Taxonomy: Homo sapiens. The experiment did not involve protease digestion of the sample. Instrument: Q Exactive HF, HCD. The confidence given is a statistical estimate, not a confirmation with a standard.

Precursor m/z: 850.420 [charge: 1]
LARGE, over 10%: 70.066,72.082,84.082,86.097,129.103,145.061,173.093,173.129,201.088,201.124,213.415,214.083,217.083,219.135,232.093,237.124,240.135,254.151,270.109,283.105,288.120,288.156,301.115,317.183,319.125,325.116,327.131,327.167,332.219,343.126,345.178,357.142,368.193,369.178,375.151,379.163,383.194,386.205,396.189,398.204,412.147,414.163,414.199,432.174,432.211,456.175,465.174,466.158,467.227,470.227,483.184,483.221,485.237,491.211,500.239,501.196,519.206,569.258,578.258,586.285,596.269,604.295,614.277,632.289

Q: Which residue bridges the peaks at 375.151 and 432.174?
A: Gap: 57.023 | Match: glycine (G) | Residue mass: 57.021

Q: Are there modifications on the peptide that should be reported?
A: No.

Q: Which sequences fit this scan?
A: AESSGSLSL
Confidence in the match: near certain, 99%

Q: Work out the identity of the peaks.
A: {"imm(L/I)": 86.097, "a2": 173.093, "b2": 201.088, "y2-H2O": 201.124, "int. SSG-H2O": 214.083, "y2": 219.135, "int. SSG": 232.093, "b3": 288.120, "int. SLS": 288.156, "int. SSGS": 319.125, "y3": 332.219, "int. SGSL": 345.178, "b4-H2O": 357.142, "b4": 375.151, "b5-H2O": 414.163, "b5": 432.174, "a6": 491.211, "b6-H2O": 501.196, "b6": 519.206, "a7": 604.295, "b7-H2O": 614.277, "b7": 632.289}

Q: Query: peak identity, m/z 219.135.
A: m/z 219.135, ion y2, the last 2 residues (SL), charge 1+.

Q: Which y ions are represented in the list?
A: y2 and y3.